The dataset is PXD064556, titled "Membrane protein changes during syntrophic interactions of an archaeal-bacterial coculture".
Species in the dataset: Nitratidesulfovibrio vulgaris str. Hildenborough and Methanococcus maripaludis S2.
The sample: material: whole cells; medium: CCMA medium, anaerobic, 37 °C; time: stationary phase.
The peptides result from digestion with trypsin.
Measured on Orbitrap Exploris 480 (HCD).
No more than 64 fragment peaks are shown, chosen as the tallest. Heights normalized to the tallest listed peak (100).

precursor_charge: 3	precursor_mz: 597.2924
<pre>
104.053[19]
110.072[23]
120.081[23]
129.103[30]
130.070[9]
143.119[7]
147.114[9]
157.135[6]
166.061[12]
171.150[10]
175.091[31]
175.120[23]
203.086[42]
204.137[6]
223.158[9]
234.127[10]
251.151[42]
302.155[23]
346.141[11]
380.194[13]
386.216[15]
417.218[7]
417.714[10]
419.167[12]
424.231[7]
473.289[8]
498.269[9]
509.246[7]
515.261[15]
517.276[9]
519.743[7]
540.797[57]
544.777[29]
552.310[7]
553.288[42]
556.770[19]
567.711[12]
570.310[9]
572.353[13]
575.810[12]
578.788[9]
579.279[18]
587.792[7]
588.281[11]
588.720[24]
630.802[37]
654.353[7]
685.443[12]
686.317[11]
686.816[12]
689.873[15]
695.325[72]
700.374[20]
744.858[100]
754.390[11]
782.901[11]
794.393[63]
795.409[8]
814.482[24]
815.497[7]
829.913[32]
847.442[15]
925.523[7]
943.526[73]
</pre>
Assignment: MAVVEGDLQTDNDARR
Est. probability: 99%
Modifications: none
Formula: C71H120N24O28S
Monoisotopic mass: 1788.8425 Da
Explained intensity: 39%
Organism: Nitratidesulfovibrio vulgaris
Observed mass: 1788.855 Da
Order not fixed by the main ion series: G6-D7, L8-R15
Ion assignments: 175.120: y1, 544.777: y9++, 630.802: y11++, 695.325: y12++, 744.858: y13++, 794.393: y14++, 829.913: y15++, 203.086: b2, 302.155: b3, 686.317: y12-H2O++, 686.816: y12-NH3++, 175.091: a2, 104.053: Imm-M